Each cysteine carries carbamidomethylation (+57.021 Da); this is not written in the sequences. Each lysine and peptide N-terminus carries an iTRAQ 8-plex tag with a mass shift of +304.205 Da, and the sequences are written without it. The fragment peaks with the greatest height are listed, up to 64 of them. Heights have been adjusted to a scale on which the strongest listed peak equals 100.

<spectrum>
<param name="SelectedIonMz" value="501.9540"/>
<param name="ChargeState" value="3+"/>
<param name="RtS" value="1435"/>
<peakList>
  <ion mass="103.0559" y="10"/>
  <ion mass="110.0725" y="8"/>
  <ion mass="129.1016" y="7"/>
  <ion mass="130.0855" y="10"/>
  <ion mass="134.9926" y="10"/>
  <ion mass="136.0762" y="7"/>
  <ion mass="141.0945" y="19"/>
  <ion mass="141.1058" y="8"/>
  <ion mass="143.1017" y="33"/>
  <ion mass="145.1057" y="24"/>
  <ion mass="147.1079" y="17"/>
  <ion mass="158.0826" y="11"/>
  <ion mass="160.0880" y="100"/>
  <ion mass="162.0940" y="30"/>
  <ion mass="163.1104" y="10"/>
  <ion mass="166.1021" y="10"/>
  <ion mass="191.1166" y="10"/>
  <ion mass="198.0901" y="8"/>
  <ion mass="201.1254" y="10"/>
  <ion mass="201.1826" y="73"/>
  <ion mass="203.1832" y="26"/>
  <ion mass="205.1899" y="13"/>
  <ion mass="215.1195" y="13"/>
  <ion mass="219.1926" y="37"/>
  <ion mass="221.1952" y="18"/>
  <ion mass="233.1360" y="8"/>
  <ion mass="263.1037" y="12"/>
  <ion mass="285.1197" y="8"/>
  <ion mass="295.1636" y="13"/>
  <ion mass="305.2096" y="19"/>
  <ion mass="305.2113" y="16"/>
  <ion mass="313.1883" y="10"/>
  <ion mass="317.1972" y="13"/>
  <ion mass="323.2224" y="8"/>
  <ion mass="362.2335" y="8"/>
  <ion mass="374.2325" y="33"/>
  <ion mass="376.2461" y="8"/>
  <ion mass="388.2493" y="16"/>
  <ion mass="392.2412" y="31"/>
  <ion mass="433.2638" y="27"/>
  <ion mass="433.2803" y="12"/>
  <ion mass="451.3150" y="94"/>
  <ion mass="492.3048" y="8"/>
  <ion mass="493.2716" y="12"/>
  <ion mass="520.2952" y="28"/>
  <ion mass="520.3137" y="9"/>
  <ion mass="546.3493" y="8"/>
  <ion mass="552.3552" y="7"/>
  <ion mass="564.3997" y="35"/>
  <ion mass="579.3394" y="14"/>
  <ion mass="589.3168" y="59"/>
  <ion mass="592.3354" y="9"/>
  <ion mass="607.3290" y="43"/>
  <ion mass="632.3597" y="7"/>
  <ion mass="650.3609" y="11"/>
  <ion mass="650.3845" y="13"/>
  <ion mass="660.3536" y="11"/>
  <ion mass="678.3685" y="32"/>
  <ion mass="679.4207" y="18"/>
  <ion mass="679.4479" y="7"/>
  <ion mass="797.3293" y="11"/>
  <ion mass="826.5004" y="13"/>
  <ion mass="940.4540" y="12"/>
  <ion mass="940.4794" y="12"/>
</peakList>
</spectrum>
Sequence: SQSAFDLK
Certainty: 0.99
Modifications: only the fixed ones
Elemental formula: C53[13C]14H110N16[15N]2O20
Monoisotopic mass: 1502.8554 Da
Precursor error: -10.1 ppm
Bond coverage: 7 of 7
Neutral mass: 1502.840 Da
Ion assignments: 451.3150 = y(1); 589.3168 = b(3)-H2O; 607.3290 = b(3); 564.3997 = y(2); 678.3685 = b(4); 392.2412 = b(1); 520.2952 = b(2); 679.4207 = y(3); 305.2113 = intact tag; 579.3394 = a(3); 826.5004 = y(4); 940.4794 = b(6); 660.3536 = b(4)-H2O; 492.3048 = a(2)

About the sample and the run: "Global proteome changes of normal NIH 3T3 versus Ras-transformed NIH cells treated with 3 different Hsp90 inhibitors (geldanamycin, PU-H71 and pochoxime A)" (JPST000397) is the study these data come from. This sample is of Mus musculus origin. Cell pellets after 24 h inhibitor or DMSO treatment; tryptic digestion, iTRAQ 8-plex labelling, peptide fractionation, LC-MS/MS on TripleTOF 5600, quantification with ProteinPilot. The sample: material: cultured fibroblast cells; time: 24 h treatment; medium: DMEM with 10% fetal bovine serum; mixed in run: normal NIH-3T3 and Ras-transformed NIH-3T3 cells treated with vehicle (DMSO), geldanamycin, PU-H71 or pochoxime A. Proteolysis was carried out with trypsin. The instrument in this experiment was TripleTOF 5600.